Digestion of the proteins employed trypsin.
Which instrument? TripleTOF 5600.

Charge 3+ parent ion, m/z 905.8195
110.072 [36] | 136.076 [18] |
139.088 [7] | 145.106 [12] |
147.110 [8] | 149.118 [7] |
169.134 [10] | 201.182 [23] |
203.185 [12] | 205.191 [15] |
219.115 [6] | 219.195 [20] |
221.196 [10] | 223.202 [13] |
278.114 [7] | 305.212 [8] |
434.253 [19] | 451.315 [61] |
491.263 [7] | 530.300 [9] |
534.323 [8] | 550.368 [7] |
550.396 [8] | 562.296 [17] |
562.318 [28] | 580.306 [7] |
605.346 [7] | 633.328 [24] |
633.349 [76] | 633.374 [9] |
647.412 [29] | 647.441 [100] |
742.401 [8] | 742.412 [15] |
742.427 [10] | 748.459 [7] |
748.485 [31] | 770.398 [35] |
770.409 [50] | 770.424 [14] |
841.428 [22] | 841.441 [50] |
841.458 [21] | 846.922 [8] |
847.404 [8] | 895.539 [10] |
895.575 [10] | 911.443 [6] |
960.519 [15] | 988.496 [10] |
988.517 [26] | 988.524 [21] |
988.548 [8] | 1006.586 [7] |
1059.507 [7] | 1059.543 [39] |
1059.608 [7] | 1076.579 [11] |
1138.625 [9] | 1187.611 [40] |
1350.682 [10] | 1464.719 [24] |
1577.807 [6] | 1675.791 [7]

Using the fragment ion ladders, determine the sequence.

The precursor is at m/z 905.8195, its charge is 3+, and its neutral mass is 2714.437 Da.

Starting from water plus a proton (19.018), the y series reads from the C-terminus:
y1 451.315: +432.297 = K(+304.21)
y2 550.396: +99.081 = V
y3 647.441: +97.045 = P
y4 748.485: +101.044 = T
y5 895.539: +147.054 = F
y7 1138.625: +243.086 = a gap that fits D + Q, or E + N, or G + W (order open)
MH+ - last y ion: 1576.82 = unidentified residues

b ladder, read from the N-terminal end, beginning with a proton (1.007):
b1 434.253: +433.246 = E with the terminal +304.21
b? 562.318: +128.065 = a gap that fits Q, or A + G (order open)
b? 633.349: +71.031 = A
b? 770.409: +137.060 = H
b? 841.441: +71.032 = A
b? 988.517: +147.076 = F
b? 1059.543: +71.026 = A
b? 1187.611: +128.068 = Q
b? 1350.682: +163.071 = Y
b? 1464.719: +114.037 = N
b? 1577.807: +113.088 = L/I

From these steps alone: [iTRAQ8plex]-E{128.065}AHAFAQYNL{243.086}FTPVK[iTRAQ8plex]. Read L as L or I.

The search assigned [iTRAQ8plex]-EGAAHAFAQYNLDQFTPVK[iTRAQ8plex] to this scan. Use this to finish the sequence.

GA weighs 128.059, for the gap of 128.065.
DQ weighs 243.086, for the gap of 243.086.
Whole peptide: calculated 2714.428 Da, measured 2714.437.

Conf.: 0.99
Marked peaks: y3 at 647.441, b4 at 633.349, y1 at 451.315, b5 at 770.409, b6 at 841.441, b9 at 1187.611, b8 at 1059.543, imm(H) at 110.072, y4 at 748.485, b3 at 562.318, b7 at 988.517, b11 at 1464.719, b1 at 434.253, imm(Y) at 136.076, a5 at 742.412, a7 at 960.519, b10 at 1350.682, y5 at 895.539, y7 at 1138.625, cleaved tag at 305.212, y2 at 550.396, b13++ at 846.922, a3 at 534.323, y6-NH3 at 1006.586, b13-NH3 at 1675.791, internal-YN at 278.114, internal-AF at 219.115, b12 at 1577.807